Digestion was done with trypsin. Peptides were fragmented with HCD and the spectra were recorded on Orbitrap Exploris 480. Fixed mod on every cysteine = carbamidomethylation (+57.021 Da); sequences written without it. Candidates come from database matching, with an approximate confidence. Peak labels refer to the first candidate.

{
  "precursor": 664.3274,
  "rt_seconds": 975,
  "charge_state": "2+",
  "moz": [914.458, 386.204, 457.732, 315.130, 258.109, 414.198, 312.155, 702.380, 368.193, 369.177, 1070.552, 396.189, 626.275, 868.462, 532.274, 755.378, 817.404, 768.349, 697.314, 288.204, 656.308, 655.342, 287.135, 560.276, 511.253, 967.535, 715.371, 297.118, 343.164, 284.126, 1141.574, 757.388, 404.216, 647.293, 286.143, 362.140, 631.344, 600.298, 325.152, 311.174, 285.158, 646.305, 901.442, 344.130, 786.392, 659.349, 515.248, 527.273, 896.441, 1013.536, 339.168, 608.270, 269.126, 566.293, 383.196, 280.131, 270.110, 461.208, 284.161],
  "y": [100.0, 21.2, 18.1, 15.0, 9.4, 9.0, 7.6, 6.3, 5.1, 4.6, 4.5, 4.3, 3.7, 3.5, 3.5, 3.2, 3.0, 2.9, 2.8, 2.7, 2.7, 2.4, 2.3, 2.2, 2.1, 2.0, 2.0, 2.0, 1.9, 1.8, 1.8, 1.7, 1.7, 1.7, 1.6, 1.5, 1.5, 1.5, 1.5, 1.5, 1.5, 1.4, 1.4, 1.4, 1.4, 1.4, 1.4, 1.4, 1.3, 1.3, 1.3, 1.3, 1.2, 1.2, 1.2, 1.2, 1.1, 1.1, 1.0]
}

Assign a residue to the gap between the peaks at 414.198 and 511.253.
The gap comes to 97.055. The residue that fits is proline (P), residue mass 97.053.

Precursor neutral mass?
1326.640 Da, obtained as 2 × (m/z − 1.00728).

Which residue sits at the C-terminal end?
It is lysine (K).

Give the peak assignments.
404.216  y4
532.274  y5 +Q
631.344  y6 +V
702.380  y7 +A
817.404  y8 +D
914.458  y9 +P
457.732  y9^2+
1013.536  y10 +V
1070.552  y11 +G
1141.574  y12 +A
258.109  b3 +GEA
315.130  b4 +G
414.198  b5 +V
511.253  b6 +P
626.275  b7 +D
697.314  b8 +A
386.204  y4-H2O
515.248  y5-NH3
896.441  y9-H2O
297.118  b4-H2O
396.189  b5-H2O
608.270  b7-H2O
287.135  a4
284.126  int PDA
312.155  int VPD
343.164  int VQD
369.177  int GVPD
383.196  int VPDA

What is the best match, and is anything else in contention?
GEAGVPDAVQDAAK (0.99)

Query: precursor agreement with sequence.
Against the calculated m/z of 664.3281, the error is -1.0 ppm.

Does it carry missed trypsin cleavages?
Missed sites: 0.

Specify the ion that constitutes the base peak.
The peak at m/z 914.458 is assigned to y9, which represents the last 9 residues (PDAVQDAAK), charge 1+.

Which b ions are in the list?
b3, b4, b5, b6, b7 and b8.